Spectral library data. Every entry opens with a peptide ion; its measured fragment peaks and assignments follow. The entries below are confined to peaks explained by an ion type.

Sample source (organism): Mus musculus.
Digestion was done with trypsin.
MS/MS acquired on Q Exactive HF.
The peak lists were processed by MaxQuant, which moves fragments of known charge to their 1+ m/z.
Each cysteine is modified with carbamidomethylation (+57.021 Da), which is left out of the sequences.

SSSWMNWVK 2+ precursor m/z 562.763
	Mz 950.440 Int 10 <y7+>
	Mz 677.340 Int 65 <y5+>
	Mz 546.298 Int 22 <y4+>
	Mz 432.258 Int 24 <y3+>
	Mz 432.167 Int 29 <int(WMN)>
	Mz 246.181 Int 12 <y2+>
	Mz 244.092 Int 22 <b3-H2O+>
	Mz 228.170 Int 8 <y2-H2O+>
	Mz 175.071 Int 43 <b2+>
	Mz 159.091 Int 100 <Imm-W>
	Mz 157.060 Int 40 <b2-H2O+>
	Mz 147.112 Int 44 <y1+>
	Mz 147.076 Int 67 <a2+>
	Mz 130.086 Int 23 <y1-NH3+>
	Mz 129.102 Int 32 <y1-H2O+>
	Mz 104.053 Int 7 <Imm-M>
	Mz 84.080 Int 24 <Imm-K-NH3>
Posterior probability: 99%